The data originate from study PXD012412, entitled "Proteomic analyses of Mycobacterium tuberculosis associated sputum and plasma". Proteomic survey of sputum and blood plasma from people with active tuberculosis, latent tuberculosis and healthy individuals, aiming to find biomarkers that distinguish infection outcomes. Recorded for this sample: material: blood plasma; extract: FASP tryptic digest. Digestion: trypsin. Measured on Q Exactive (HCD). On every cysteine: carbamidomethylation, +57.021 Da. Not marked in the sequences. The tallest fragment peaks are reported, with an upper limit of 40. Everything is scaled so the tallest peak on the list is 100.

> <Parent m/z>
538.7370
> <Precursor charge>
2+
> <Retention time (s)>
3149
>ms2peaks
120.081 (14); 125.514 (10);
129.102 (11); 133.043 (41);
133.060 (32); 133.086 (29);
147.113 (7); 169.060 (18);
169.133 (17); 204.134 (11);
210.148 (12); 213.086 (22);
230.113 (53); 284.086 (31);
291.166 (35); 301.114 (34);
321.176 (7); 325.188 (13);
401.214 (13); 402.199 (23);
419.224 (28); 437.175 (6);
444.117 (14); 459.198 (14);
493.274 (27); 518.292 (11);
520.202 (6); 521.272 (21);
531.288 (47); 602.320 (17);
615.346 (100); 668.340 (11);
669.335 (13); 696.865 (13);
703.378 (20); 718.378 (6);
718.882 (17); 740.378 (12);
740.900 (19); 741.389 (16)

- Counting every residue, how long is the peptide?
  10 residues.

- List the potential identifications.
  EGDCPVQSGK
Chance of being right: 99%

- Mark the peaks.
  129.102 is y1-H2O; 133.043 is immonium C(cam); 147.113 is y1; 169.060 is b2-H2O; 204.134 is y2; 284.086 is b3-H2O; 291.166 is y3; 325.188 is internal PVQ; 401.214 is y4-H2O; 402.199 is y4-NH3; 419.224 is y4; 444.117 is b4-H2O; 518.292 is y5; 615.346 is y6

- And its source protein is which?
  Kininogen-1 (KNG1, P01042, Homo sapiens), residues 80 to 89.

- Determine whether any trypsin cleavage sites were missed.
  Zero.